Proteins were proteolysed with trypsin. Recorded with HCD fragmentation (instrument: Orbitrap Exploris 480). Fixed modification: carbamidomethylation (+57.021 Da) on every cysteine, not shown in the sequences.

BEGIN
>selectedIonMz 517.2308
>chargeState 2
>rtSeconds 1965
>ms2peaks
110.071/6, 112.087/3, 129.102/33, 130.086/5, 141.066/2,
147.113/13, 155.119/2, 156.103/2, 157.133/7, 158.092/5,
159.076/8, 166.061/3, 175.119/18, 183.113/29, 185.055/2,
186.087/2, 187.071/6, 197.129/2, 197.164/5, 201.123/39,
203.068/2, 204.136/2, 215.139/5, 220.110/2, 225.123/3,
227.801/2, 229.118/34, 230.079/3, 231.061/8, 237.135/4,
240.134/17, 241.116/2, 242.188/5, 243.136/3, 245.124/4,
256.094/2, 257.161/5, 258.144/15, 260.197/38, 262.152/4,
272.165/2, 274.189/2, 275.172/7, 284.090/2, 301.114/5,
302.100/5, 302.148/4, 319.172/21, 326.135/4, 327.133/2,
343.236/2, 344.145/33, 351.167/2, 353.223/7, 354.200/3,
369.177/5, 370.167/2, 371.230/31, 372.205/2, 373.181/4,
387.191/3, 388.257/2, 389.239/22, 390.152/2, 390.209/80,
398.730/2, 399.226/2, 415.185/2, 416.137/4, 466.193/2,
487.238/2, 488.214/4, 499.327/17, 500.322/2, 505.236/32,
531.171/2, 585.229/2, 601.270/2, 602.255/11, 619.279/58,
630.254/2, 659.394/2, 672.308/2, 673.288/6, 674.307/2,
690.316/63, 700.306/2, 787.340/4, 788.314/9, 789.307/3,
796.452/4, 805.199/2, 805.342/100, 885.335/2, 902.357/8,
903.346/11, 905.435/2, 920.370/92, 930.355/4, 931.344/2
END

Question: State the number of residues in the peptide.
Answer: Its length is 10 residues.

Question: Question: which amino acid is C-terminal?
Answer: Arginine, i.e. R.

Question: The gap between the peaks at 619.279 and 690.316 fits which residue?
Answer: Gap: 71.037 | Match: alanine (A) | Residue mass: 71.037

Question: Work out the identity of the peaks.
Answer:
* 112.09 = imm. R-NH3
* 158.09 = y1-NH3
* 159.08 = internal DA-CO
* 175.12 = y1
* 186.09 = internal AN
* 187.07 = internal DA
* 201.12 = a2
* 203.07 = internal DD-CO
* 229.12 = b2
* 230.08 = internal ND
* 231.06 = internal DD
* 245.12 = y2-NH3
* 262.15 = y2
* 301.11 = internal DAN
* 302.10 = internal DDA
* 302.15 = y3-NH3
* 319.17 = y3
* 326.14 = b3-H2O
* 344.15 = b3
* 373.18 = y4-NH3
* 390.21 = y4
* 415.19 = b4
* 416.14 = internal DDAN
* 488.21 = y5-NH3
* 505.24 = y5
* 601.27 = y6-H2O
* 602.26 = y6-NH3
* 619.28 = y6
* 672.31 = y7-H2O
* 673.29 = y7-NH3
* 690.32 = y7
* 787.34 = y8-H2O
* 788.31 = y8-NH3
* 805.34 = y8
* 902.36 = y9-H2O
* 903.35 = y9-NH3
* 920.37 = y9

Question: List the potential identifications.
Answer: LDDANDAGSR
Est. probability: 99%

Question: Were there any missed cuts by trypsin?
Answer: Missed cleavages: none.

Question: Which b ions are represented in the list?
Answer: b2, b3 and b4.